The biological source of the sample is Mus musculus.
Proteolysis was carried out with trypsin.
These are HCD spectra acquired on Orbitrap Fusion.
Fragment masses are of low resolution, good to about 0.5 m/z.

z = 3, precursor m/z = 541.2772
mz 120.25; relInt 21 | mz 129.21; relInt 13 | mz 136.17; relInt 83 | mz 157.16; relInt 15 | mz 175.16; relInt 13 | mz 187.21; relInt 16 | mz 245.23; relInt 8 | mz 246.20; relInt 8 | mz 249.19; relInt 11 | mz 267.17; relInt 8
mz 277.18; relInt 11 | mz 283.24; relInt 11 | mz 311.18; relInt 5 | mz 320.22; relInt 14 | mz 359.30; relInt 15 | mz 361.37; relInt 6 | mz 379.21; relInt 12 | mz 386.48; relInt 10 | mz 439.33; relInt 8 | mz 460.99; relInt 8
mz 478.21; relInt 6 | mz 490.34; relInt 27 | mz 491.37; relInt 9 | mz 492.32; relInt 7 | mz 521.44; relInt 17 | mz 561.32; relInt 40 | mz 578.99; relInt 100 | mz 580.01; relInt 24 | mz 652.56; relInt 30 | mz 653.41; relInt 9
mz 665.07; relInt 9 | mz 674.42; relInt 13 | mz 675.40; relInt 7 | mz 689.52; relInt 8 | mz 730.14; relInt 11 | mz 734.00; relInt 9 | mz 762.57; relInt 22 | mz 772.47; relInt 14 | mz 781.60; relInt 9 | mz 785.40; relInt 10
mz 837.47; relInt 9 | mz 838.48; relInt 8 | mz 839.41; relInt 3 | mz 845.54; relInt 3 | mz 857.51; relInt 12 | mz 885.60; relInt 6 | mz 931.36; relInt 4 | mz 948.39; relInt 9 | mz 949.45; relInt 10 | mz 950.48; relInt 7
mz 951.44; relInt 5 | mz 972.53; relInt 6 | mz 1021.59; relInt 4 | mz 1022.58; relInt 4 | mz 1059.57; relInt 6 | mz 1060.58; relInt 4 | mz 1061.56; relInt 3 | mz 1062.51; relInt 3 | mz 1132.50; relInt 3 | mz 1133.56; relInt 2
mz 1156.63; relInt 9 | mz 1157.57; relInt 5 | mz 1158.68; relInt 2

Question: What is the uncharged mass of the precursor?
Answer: Mass (neutral) 1620.810 Da, computed as (m/z − 1.00728) × 3.

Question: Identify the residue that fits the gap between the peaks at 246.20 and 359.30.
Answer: Subtraction gives 113.10, which matches the residue mass of leucine or isoleucine (L/I) (113.08).

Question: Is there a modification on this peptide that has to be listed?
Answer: Modifications to report: none.

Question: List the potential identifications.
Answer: YNEGHALYLAMLAR
How sure: 0.99

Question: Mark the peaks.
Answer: [(175.16, "y1+"), (246.20, "y2+"), (359.30, "y3+"), (490.34, "y4+"), (561.32, "y5+"), (674.42, "y6+"), (837.47, "y7+"), (1021.59, "y9+"), (730.14, "y13++"), (785.40, "b7+"), (948.39, "b8+"), (1061.56, "b9+"), (1132.50, "b10+"), (157.16, "y1-H2O+"), (379.21, "a3+"), (136.17, "imm. Y"), (491.37, "y4+ isotope"), (675.40, "y6+ isotope"), (1133.56, "b10+ isotope")]